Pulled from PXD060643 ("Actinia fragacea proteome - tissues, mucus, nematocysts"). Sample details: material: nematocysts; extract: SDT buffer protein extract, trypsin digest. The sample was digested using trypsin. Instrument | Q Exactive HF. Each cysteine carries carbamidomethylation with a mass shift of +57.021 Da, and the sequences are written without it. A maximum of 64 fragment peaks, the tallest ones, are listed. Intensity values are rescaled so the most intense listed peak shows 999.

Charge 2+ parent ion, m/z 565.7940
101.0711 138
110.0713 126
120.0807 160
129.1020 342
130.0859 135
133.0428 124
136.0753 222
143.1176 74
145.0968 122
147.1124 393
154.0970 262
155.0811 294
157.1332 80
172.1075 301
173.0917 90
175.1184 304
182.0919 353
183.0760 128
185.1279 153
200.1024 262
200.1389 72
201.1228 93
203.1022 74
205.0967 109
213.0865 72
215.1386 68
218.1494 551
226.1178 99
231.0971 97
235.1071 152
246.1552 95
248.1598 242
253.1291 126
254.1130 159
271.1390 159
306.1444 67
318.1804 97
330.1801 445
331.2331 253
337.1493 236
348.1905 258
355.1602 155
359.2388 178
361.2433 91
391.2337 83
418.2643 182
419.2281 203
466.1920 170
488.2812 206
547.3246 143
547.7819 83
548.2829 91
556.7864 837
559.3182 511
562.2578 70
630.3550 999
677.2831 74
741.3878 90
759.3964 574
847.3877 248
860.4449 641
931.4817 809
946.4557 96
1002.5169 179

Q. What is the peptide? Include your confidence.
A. QAATEAAEIAR
Chance of being right: 99%

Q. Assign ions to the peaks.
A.
101.07  a1
145.10  int AT-CO
155.08  int AT-H2O
157.13  int IA-CO
172.11  a2
173.09  int AT
175.12  y1
182.09  b2-H2O
183.08  b2-NH3
185.13  int IA
200.10  b2
203.10  int TE-CO
213.09  int TE-H2O
231.10  int TE
246.16  y2
253.13  b3-H2O
254.11  b3-NH3
271.14  b3
355.16  b4-NH3
359.24  y3
488.28  y4
556.79  prec-H2O^2+
559.32  y5
630.36  y6
741.39  y7-H2O
759.40  y7
860.44  y8
931.48  y9
1002.52  y10